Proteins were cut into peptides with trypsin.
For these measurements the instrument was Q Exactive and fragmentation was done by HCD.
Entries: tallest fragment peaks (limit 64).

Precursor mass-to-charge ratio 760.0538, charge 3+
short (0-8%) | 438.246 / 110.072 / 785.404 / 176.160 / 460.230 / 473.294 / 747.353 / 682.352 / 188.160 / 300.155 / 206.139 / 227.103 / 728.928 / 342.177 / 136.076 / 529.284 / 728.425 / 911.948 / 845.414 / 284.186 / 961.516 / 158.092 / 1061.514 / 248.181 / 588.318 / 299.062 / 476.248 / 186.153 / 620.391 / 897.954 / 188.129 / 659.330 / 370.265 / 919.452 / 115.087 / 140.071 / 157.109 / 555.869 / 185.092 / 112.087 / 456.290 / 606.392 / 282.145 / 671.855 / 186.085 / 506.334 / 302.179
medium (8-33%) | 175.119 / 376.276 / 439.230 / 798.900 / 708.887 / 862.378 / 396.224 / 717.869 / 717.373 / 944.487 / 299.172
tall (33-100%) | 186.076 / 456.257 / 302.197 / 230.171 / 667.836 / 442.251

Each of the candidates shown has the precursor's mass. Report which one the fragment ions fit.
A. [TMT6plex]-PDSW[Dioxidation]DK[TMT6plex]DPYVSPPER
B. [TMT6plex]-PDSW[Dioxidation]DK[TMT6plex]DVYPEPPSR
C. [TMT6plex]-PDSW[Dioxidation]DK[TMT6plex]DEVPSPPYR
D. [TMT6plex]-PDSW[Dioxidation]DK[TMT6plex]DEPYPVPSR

[TMT6plex]-PDSW[Dioxidation]DK[TMT6plex]DVYPEPPSR, choice B.

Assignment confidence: 90%
Peaks accounted for: 456.257 is y4 | 230.171 is intact tag | 667.836 is b7++ | 442.251 is b2 | 175.119 is y1 | 439.230 is y4-NH3 | 798.900 is b9++ | 708.887 is y10++ | 862.378 is b5 | 717.869 is b8++ isotope | 717.373 is b8++ | 944.487 is y8 | 438.246 is y4-H2O | 473.294 is int. DK[TMT6plex] | 747.353 is b4 | 682.352 is y6 | 227.103 is int. PE | 342.177 is y3-NH3 | 136.076 is imm(Y) | 529.284 is b3 | 911.948 is b11++ | 845.414 is y7 | 158.092 is y1-NH3 | 588.318 is int. DK[TMT6plex]D | 659.330 is b7-NH3++ | 157.109 is y1-H2O | 185.092 is int. PS | 112.087 is imm(R-NH3) | 282.145 is int. PPS